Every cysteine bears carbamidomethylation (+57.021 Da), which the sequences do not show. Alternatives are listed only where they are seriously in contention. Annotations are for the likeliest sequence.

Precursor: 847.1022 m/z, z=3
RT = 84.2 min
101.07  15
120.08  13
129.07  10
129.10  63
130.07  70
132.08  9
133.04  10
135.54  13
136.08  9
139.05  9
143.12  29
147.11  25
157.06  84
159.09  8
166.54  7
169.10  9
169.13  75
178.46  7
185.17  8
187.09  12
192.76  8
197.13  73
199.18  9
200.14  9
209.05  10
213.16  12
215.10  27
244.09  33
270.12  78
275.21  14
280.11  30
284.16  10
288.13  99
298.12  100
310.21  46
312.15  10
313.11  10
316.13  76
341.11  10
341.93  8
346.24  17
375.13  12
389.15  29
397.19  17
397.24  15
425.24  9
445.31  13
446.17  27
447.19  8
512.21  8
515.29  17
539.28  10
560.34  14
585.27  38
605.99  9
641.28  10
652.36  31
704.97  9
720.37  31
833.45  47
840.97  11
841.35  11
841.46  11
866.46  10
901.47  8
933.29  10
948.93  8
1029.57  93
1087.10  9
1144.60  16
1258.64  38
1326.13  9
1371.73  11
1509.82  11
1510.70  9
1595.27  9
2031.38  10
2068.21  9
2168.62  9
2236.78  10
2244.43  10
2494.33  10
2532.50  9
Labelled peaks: 101.07 Q immonium, 129.10 y1-H2O, 133.04 C(cam) immonium, 147.11 y1, 159.09 W immonium, 275.21 y2, 284.16 internal-SPV, 288.13 a2, 298.12 b2-H2O, 310.21 internal-PVL, 312.15 internal-DPV, 316.13 b2, 346.24 y3, 375.13 internal-CDV, 389.15 internal-LCD, 397.19 b3-H2O, 397.24 internal-SPVL, 425.24 internal-DPVL, 445.31 y4, 446.17 internal-CDVA, 512.21 b4-H2O, 515.29 y9²⁺, 560.34 y5, 585.27 internal-PVLCD, 652.36 internal-PVLLND, 720.37 y6, 833.45 y7, 840.97 y15²⁺, 841.35 b7-H2O, 1029.57 y9, 1144.60 y10, 1258.64 y11, 1371.73 y12, 1510.70 b13
Ranked matches:
1) EWVDQNSPVLLNDPVLCDVAKK [0.99]
Modifications: only the fixed ones | Molecular formula: C112H179N29O36S | Calculated mass: 2538.2788 Da | Precursor mass error: +2.3 ppm | Share of listed intensity explained: 53% | Bond coverage: 13 of 21 | Order taken from the database: E1-W2, V3-S7, P8-L10, P14-V15

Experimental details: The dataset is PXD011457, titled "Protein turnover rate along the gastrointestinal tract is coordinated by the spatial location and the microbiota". Source species: Mus musculus. The sample: fraction: SAX fraction pH 3. Proteins were proteolysed with trypsin. These are HCD spectra.